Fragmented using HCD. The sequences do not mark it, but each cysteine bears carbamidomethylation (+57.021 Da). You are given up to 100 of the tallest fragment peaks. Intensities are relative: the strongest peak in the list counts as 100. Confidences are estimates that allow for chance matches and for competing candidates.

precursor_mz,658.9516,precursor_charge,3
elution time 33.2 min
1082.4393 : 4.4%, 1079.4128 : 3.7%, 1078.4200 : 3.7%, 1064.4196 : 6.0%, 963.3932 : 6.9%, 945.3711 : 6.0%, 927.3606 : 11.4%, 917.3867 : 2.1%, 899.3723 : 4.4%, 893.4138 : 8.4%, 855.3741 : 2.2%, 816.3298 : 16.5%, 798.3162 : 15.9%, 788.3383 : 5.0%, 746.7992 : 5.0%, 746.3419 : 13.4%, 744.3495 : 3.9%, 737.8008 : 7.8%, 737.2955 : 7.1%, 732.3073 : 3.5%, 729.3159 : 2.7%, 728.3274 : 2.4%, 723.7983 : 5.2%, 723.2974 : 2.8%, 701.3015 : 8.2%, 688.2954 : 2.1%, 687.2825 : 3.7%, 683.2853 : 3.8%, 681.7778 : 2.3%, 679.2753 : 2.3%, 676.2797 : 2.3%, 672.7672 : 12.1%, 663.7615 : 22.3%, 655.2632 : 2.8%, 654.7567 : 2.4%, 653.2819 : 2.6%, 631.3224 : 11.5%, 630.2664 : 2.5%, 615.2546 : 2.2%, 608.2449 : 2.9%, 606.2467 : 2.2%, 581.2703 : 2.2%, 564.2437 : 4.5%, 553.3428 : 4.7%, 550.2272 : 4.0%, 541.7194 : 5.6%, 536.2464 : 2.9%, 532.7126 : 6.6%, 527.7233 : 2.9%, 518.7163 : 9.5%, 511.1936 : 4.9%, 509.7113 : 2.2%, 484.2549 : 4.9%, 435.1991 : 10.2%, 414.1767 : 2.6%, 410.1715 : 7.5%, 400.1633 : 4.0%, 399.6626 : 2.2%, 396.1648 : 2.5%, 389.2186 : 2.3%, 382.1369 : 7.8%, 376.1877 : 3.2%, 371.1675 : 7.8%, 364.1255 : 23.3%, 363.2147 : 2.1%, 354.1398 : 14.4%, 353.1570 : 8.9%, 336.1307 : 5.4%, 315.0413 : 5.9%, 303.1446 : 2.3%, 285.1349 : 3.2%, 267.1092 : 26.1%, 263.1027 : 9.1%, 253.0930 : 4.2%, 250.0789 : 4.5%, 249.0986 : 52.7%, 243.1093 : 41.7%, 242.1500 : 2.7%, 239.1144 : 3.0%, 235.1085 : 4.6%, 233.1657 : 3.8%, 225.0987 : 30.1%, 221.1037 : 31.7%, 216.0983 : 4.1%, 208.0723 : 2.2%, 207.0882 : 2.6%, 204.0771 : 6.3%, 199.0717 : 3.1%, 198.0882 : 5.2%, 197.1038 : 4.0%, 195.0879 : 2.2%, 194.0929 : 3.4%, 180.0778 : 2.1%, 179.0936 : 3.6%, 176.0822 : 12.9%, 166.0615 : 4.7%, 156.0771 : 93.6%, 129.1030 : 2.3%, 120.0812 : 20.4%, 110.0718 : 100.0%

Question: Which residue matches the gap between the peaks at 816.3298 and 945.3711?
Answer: Subtraction gives 129.0413, which matches the residue mass of glutamate (E) (129.0426).

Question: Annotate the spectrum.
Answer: 156.0771 (y1+ +H), 243.1093 (y2+ +S), 371.1675 (y3+ +Q), 484.2549 (y4+ +I), 631.3224 (y5+ +F), 746.3419 (y6+ +D), 893.4138 (y7+ +F), 267.1092 (b2+ +EH), 382.1369 (b3+ +D), 701.3015 (b5+ +YR), 816.3298 (b6+ +D), 945.3711 (b7+ +E), 1082.4393 (b8+ +H), 541.7194 (b8++), 615.2546 (b9++ +F), 672.7672 (b10++ +D), 225.0987 (y2-H2O+), 353.1570 (y3-H2O+), 729.3159 (y6-NH3+), 249.0986 (b2-H2O+), 364.1255 (b3-H2O+), 683.2853 (b5-H2O+), 798.3162 (b6-H2O+), 399.6626 (b6-H2O++), 927.3606 (b7-H2O+), 1064.4196 (b8-H2O+), 532.7126 (b8-H2O++), 606.2467 (b9-H2O++), 663.7615 (b10-H2O++), 737.2955 (b11-H2O++), 239.1144 (a2+), 354.1398 (a3+), 788.3383 (a6+), 653.2819 (precursor-NH3+++), 198.0882 (int. QS-H2O), 216.0983 (int. QS), 235.1085 (int. FD-CO), 242.1500 (int. IQ), 253.0930 (int. HD), 263.1027 (int. FD), 285.1349 (int. HF), 376.1877 (int. DFI), 389.2186 (int. FIQ), 396.1648 (int. EHF-H2O), 400.1633 (int. HFD), 410.1715 (int. FDF), 414.1767 (int. EHF), 435.1991 (int. DYR), 550.2272 (int. DYRD), 564.2437 (int. YRDE), 110.0718 (H immonium), 120.0812 (F immonium), 737.8008 (b11-H2O++ 13C)

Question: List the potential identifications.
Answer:
1) EHDYRDEHFDFIQSH, probability 99%

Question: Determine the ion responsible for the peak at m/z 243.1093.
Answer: The peak at m/z 243.1093 is y2+: the last 2 residues (SH), charge 1+.